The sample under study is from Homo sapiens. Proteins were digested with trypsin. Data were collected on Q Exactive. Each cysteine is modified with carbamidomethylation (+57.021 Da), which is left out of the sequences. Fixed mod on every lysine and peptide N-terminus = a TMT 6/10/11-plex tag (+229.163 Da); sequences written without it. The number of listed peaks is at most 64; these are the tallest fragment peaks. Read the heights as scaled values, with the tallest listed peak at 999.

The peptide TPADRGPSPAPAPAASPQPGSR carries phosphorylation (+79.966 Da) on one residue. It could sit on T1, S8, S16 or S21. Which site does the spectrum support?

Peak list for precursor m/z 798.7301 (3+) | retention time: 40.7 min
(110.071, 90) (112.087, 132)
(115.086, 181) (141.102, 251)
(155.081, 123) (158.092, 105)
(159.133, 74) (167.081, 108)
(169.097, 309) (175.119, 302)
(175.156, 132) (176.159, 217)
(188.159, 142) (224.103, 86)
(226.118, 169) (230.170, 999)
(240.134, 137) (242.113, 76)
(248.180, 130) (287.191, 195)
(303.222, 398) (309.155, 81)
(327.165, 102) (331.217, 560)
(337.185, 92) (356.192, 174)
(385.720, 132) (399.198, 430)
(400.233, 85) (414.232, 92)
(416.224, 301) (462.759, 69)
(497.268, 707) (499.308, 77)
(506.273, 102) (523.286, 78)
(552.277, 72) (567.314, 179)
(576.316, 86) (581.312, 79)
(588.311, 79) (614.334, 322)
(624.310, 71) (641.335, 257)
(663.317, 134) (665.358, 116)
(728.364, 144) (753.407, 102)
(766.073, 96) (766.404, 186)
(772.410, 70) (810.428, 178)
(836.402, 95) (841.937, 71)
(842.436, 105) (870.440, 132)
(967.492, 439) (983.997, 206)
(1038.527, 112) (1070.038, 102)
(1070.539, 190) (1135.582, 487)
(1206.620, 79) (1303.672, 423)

b1 at 331.217, b5(2+) at 385.720 and b4 at 614.334 can be matched with the modification on S8, but not with it on T1. Fits S8, not S16: y10 at 967.492, y12 at 1135.582 and y14 at 1303.672. There is a fit between y10 at 967.492, y12 at 1135.582 and y14 at 1303.672 and S8, and none between y10 at 967.492, y12 at 1135.582 and y14 at 1303.672 and S21. The peptide is TPADRGPS[Phospho]PAPAPAASPQPGSR, with the modification on S8.

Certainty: 0.99
Peak assignments: y1 (175.119), y4 (416.224), y6 (641.335), y7 (728.364), y9 (870.440), y10 (967.492), y11 (1038.527), y12 (1135.582), y13 (1206.620), y14 (1303.672), b1 (331.217), b3 (499.308), b4 (614.334), b5(2+) (385.720), b6(2+) (414.232), b7(2+) (462.759), y1-17 (158.092), y4-17 (399.198), y6-17 (624.310), y18-98(2+) (841.937), b5-17 (753.407), b6-17 (810.428), b8-98(2+) (497.268), b10-98(2+) (581.312), b12-98(2+) (665.358), a1 (303.222), parent-98(3+) (766.073), internal PA-28 (141.102), internal GP (155.081), internal PA (169.097), internal PGS-18 (224.103), internal PQ (226.118), internal APA (240.134), internal PGS (242.113), internal PAAS (327.165), internal PAPA (337.185), internal PAASPQ (552.277), imm. R-17 (112.087), intact tag (230.170), parent-98(3+) isotope (766.404), y18-98(2+) isotope (842.436)